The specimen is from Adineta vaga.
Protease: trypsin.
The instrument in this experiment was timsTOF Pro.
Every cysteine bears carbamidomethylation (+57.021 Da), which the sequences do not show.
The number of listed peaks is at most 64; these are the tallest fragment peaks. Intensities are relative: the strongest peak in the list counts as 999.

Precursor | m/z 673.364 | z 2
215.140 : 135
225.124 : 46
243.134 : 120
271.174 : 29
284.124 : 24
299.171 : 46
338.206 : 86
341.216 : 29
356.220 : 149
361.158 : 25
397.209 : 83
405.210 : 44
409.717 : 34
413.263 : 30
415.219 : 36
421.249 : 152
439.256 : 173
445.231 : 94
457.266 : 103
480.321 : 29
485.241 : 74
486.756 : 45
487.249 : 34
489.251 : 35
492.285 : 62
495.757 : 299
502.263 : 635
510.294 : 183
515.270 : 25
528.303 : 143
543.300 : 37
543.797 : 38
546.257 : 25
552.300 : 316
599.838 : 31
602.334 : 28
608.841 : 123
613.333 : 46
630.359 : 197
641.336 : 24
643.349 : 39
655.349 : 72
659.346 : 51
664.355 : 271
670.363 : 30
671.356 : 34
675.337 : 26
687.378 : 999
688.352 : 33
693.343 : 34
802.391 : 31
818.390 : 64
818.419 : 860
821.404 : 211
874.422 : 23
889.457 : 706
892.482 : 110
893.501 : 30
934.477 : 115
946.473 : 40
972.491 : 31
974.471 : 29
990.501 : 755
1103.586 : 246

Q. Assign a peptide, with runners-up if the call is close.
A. ELLTAMGKPTER [99%]

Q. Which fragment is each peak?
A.
215.140: a2
225.124: b2-H2O
243.134: b2
338.206: b3-H2O
356.220: b3
361.158: int TAMG
405.210: y3
409.717: y7^2+
439.256: b4-H2O
445.231: y8^2+
457.266: b4
485.241: y4-NH3
486.756: y9-H2O^2+
487.249: y9-NH3^2+
495.757: y9^2+
502.263: y4
510.294: b5-H2O
528.303: b5
552.300: y10^2+
599.838: y11-H2O^2+
608.841: y11^2+
613.333: y5-NH3
630.359: y5
641.336: b6-H2O
659.346: b6
664.355: parent-H2O^2+
687.378: y6
818.419: y7
889.457: y8
972.491: y9-H2O
990.501: y9
1103.586: y10

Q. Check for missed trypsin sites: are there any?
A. No missed cleavages.

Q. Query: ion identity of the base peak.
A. m/z 687.378: y6, the last 6 residues (GKPTER), charge 1+.

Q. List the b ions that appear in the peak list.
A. b2, b3, b4, b5 and b6.

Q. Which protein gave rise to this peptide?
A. EF-hand domain-containing protein (EDS130_LOCUS5275, A0A813T690, Adineta ricciae), residues 120 to 131; the same sequence is also encoded elsewhere (other genes: 1).